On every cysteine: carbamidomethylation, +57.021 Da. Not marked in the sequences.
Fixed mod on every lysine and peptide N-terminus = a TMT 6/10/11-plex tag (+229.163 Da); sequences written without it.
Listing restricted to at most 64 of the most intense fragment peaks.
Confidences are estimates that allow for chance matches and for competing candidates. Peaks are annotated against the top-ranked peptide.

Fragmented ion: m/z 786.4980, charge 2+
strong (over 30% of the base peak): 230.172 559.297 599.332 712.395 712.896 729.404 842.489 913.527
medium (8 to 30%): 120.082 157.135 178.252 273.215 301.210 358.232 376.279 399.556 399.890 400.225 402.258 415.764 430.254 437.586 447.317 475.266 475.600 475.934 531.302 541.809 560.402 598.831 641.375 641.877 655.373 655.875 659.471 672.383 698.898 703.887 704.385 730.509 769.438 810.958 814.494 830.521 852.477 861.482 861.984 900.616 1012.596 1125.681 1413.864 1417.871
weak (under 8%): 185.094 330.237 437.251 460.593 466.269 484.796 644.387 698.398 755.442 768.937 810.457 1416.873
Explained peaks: [(376.279, "y1+ +K"), (447.317, "y2+ +A"), (560.402, "y3+ +L"), (659.471, "y4+ +V"), (730.509, "y5+ +A"), (900.616, "y7+ +GL"), (301.210, "b1+ +A"), (430.254, "b2+ +E"), (559.297, "b3+ +E"), (672.383, "b4+ +L"), (729.404, "b5+ +G"), (842.489, "b6+ +L"), (913.527, "b7+ +A"), (1012.596, "b8+ +V"), (1125.681, "b9+ +L"), (273.215, "a1+"), (402.258, "a2+"), (531.302, "a3+"), (644.387, "a4+"), (814.494, "a6+"), (230.172, "intact tag")]
ID: AEELGLAVLAK
Posterior probability: 0.99
PTMs: only the fixed ones; Elemental formula: C66[13C]8H128N14[15N]2O20; Mass error: +7.3 ppm; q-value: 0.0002; Order taken from the database: none

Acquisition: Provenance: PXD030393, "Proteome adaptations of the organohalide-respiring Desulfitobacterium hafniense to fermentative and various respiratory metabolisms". The sample was prepared from Desulfitobacterium hafniense DCB-2. The proteins underwent trypsin digestion. Precursors were fragmented using HCD; instrument: Orbitrap Fusion Lumos.